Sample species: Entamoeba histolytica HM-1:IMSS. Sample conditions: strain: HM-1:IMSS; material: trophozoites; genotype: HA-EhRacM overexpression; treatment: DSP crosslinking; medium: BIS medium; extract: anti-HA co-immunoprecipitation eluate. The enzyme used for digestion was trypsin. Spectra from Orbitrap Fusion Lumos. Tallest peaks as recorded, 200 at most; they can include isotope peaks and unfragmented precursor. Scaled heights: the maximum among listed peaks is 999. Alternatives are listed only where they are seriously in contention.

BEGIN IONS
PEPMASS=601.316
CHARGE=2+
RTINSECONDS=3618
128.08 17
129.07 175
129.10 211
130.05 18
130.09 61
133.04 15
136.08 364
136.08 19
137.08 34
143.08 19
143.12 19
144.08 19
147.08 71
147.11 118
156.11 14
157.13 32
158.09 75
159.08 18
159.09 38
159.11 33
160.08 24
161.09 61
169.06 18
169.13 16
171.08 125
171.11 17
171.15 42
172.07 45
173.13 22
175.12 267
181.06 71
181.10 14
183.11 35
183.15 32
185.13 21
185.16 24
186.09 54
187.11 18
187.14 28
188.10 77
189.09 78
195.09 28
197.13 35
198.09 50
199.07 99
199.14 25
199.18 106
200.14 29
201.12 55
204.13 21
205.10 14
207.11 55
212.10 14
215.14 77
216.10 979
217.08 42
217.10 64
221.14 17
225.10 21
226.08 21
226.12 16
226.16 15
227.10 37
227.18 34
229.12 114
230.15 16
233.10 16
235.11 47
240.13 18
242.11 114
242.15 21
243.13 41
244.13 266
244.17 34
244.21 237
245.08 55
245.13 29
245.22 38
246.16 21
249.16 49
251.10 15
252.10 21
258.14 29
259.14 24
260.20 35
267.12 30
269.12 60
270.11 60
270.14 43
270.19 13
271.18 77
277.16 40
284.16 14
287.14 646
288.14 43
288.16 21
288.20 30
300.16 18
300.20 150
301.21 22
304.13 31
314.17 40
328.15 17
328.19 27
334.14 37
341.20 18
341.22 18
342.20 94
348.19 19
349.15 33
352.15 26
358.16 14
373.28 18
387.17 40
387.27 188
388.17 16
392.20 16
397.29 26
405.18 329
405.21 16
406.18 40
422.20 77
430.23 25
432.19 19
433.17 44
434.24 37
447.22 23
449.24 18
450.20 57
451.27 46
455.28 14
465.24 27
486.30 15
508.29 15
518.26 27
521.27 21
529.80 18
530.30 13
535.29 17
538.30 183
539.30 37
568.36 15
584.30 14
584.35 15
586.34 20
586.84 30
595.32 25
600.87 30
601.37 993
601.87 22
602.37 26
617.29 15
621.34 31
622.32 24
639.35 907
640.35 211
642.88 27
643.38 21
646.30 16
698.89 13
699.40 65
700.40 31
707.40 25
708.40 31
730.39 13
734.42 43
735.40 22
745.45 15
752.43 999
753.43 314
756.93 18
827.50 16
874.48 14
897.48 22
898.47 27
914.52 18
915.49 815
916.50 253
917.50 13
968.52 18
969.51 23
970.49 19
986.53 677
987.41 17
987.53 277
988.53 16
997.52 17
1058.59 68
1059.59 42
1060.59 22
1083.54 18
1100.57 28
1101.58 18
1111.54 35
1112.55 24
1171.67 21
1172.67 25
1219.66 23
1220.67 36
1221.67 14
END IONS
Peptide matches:
#1 TNAYITSYLR	0.99
Molecular formula: C54H84N14O17 | Share of listed intensity explained: 59%
Fragment ions:
136.08: imm Y
137.08: imm Y 13C
158.09: y1-NH3
161.09: int TS-CO
171.08: int TS-H2O
175.12: y1
186.09: int NA
187.14: int IT-CO
188.10: a2
189.09: int TS
197.13: int IT-H2O
198.09: b2-H2O
199.07: b2-NH3
207.11: int AY-CO
215.14: int IT
216.10: b2
217.10: b2 13C
235.11: int AY
249.16: int YI-CO
251.10: int SY
259.14: a3
269.12: b3-H2O
270.11: b3-NH3
270.19: y2-H2O
271.18: y2-NH3
277.16: int YI
287.14: b3
288.14: b3 13C
288.20: y2
334.14: int TSY-H2O
348.19: int AYI
349.15: int NAY
352.15: int TSY
422.20: a4
432.19: b4-H2O
433.17: b4-NH3
434.24: y3-NH3
449.24: y7-H2O++
450.20: b4
451.27: y3
465.24: int YITS
521.27: y4-NH3
538.30: y4
539.30: y4 13C
621.34: y5-H2O
622.32: y5-NH3
639.35: y5
640.35: y5 13C
734.42: y6-H2O
735.40: y6-NH3
752.43: y6
753.43: y6 13C
897.48: y7-H2O
898.47: y7-NH3
915.49: y7
916.50: y7 13C
917.50: y7 13C2
968.52: y8-H2O
969.51: y8-NH3
986.53: y8
987.53: y8 13C
988.53: y8 13C2
1083.54: y9-NH3
1100.57: y9
1101.58: y9 13C